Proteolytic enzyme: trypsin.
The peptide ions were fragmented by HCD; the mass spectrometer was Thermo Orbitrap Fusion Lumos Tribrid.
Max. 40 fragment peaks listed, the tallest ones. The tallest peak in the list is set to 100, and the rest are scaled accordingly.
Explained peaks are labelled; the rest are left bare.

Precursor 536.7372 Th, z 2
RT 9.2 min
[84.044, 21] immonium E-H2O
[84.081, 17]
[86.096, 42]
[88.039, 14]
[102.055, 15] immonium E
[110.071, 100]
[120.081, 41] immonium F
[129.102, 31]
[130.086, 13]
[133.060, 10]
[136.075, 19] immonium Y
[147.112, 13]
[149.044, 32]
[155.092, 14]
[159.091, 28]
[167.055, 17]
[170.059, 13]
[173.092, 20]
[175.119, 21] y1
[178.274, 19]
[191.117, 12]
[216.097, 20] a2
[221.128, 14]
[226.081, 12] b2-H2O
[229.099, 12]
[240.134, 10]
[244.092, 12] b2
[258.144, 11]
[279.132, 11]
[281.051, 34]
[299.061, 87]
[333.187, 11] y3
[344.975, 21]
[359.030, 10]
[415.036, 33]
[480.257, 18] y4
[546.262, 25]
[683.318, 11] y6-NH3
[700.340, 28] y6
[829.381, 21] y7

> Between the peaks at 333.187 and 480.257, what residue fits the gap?
With a residue mass of 147.068, phenylalanine (F) matches the gap of 147.070.

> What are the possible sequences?
NEEGYFGTR (almost certain, 99%)

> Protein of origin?
Fibulin-2 (FBLN2, P98095), residues 1125 to 1133.

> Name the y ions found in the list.
y1, y3, y4, y6 and y7.

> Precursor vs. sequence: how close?
With a calculated m/z of 536.7383, the error comes to -2.1 ppm.